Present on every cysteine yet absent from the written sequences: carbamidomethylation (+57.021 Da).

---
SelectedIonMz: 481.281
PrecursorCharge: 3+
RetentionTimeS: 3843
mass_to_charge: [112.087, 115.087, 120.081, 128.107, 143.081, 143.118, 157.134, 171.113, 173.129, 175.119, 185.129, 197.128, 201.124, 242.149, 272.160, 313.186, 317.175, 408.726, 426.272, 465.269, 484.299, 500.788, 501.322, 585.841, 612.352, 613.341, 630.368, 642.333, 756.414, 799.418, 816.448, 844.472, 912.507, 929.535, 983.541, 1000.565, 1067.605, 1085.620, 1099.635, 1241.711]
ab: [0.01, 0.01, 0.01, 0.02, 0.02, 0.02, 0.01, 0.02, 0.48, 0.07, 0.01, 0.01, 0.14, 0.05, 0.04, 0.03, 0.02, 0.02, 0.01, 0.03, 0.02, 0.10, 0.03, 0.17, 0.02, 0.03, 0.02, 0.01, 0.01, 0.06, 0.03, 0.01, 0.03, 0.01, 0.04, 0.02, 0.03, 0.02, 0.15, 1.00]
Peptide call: SLAAVALWEGLRR
Reliability: almost certain
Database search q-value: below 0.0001
Species: Sordaria macrospora
Precursor neutral mass: 1440.821 Da
Residues whose order the peaks leave open: S1-L2, G10-R12
Explained peaks:
112.087,imm(R-NH3)
115.087,internal-AA-CO
143.081,internal-AA
143.118,internal-AV-CO
157.134,internal-LA-CO
171.113,internal-AV
173.129,a2
175.119,y1
185.129,internal-LA
201.124,b2
242.149,internal-AAV
272.160,b3
313.186,internal-AAVA
408.726,y6++
465.269,y7++
484.299,y4-NH3
500.788,y8++
501.322,y4
585.841,y10++
612.352,y5-H2O
613.341,y5-NH3
630.368,y5
799.418,y6-NH3
816.448,y6
912.507,y7-NH3
929.535,y7
983.541,y8-NH3
1000.565,y8
1099.635,y9
1241.711,y11

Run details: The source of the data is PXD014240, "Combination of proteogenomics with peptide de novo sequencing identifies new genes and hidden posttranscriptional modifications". The sample originates from Sordaria macrospora. Sample conditions: strain: R19027 (wild type); genotype: wild type; genome: PRJNA391581; material: mycelium; time: 7 days; medium: BMM liquid medium; method: trypsin digestion, pH 8. Proteolytic enzyme: trypsin.